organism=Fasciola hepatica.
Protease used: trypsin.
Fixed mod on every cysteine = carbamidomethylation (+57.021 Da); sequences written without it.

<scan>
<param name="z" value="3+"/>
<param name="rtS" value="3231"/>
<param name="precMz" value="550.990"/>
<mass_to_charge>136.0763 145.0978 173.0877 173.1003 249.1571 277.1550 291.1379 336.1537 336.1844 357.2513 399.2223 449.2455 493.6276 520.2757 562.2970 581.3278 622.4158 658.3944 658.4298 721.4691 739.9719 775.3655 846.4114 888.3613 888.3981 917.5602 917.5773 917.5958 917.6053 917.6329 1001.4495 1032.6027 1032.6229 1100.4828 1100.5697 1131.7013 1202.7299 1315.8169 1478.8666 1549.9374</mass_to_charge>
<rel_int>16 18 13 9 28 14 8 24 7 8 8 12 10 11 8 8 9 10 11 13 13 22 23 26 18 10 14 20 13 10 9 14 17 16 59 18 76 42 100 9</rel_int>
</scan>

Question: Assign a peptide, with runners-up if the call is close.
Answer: TAYIAVDPVVHKPLK 0.99

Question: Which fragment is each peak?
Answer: 1478.8666 is y13; 1202.7299 is y11; 1315.8169 is y12; 336.1537 is b3; 917.5958 is y8; 145.0978 is a2; 1131.7013 is y10; 1032.6229 is y9; 136.0763 is imm Y; 277.1550 is int YI; 721.4691 is y6; 449.2455 is b4; 520.2757 is b5; 493.6276 is y13³⁺; 622.4158 is y5; 1549.9374 is y14; 399.2223 is int IAVD; 357.2513 is y3